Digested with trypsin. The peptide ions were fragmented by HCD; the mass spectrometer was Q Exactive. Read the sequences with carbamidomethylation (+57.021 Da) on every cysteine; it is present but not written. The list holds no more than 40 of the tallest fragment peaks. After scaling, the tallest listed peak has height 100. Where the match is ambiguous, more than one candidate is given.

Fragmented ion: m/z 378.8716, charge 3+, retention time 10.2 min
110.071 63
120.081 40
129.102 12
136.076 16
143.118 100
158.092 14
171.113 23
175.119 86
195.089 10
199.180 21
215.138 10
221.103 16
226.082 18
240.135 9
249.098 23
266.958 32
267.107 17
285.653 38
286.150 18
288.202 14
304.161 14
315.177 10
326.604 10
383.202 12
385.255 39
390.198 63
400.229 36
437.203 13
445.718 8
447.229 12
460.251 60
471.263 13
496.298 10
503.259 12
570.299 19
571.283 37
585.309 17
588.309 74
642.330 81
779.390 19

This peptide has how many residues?
It has 10 residues.

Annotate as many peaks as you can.
y1+ 175.119, y3+ 400.229, y4+ 471.263, y5+ 585.309, y6+ 642.330, y7+ 779.390, y7++ 390.198, y1-NH3+ 158.092, y2-NH3+ 286.150, y3-NH3+ 383.202, y8-H2O++ 445.718, a2+ 199.180, immonium H 110.071

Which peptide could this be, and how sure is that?
IIEHGNAPQR
Probability correct: 99%

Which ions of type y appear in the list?
y1, y3, y4, y5, y6 and y7.

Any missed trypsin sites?
No missed cleavages.

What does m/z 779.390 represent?
At m/z 779.390 the ion is y7+, which denotes the last 7 residues (HGNAPQR), charge 1+.

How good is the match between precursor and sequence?
m/z calculated: 378.8720. Resulting error: -1.0 ppm.